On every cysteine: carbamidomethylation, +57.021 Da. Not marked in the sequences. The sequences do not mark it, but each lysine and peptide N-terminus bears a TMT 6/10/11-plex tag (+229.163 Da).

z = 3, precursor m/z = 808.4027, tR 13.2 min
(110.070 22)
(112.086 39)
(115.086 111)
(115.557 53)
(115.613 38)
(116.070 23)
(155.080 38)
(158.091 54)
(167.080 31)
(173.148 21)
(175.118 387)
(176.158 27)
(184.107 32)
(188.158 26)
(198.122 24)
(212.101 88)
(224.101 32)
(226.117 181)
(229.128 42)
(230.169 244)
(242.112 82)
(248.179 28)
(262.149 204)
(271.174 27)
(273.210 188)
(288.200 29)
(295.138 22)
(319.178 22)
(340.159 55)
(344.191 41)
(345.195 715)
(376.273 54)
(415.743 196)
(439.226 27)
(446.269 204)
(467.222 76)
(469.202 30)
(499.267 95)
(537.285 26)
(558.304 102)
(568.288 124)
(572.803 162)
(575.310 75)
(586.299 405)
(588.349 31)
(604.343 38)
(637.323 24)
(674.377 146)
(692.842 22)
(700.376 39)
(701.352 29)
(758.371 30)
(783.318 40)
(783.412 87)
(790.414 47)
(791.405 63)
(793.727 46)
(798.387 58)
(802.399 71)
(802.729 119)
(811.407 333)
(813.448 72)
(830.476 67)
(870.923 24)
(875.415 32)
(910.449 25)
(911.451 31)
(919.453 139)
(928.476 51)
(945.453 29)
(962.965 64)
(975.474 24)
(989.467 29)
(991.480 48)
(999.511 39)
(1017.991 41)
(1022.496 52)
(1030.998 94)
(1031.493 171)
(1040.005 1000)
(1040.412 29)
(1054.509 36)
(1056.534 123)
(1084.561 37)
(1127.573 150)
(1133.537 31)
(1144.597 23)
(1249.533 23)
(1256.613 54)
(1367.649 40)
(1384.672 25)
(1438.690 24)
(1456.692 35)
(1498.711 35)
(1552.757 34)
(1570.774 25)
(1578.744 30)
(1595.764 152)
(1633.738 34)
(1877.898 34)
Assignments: y20²⁺ 1040.005, b1 345.195, b4 586.299, y1 175.118, b6 811.407, tag ion 230.169, y4 446.269, y7²⁺ 415.743, internal PQ 226.117, y20-NH3²⁺ 1031.493, y11²⁺ 572.803, y15-NH3 1595.764, y11-NH3 1127.573, y6 674.377, y17²⁺ 919.453, b4-H2O 568.288, y10-NH3 1056.534, parent-NH3³⁺ 802.729, a4 558.304, b3 499.267, y20-H2O²⁺ 1030.998, internal PN 212.101, a6 783.412, internal PGS 242.112, internal PGSPQ 467.222, y5 575.310, y7-NH3 813.448, parent-H2O³⁺ 802.399, y7 830.476, y18²⁺ 962.965, y15-NH3²⁺ 798.387, internal QPN 340.159, y1-NH3 158.091, y12-NH3 1256.613, b8 1022.496, y8-NH3 928.476, y19²⁺ 991.480, immonium R-NH3 112.086, y9-NH3 999.511, internal PG 155.080, y14-NH3 1498.711, internal PN-CO 184.107, b15²⁺ 875.415, internal PGS-H2O 224.101, b9-NH3 1133.537, y14²⁺ 758.371, internal PNQE 469.202, b17²⁺ 989.467, y13²⁺ 701.352, y2 288.200, y2-NH3 271.174, y10²⁺ 537.285, y17-H2O²⁺ 910.449, y13-NH3 1384.672, internal PQ-CO 198.122, y16²⁺ 870.923, y12²⁺ 637.323, y11 1144.597, y13-NH3²⁺ 692.842
Sequence: DPGSPQPNQEAGADRVEGTLR (confidence 99%)
Modifications: only the fixed ones; Chemical formula: C97[13C]4H164N31[15N]O37; Theoretical neutral mass: 2422.2040 Da; Mass error: -7.3 ppm; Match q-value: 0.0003; Residues whose order the peaks leave open: G12-D14, G18-T19

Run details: Enzyme: trypsin. Fragmentation method: HCD.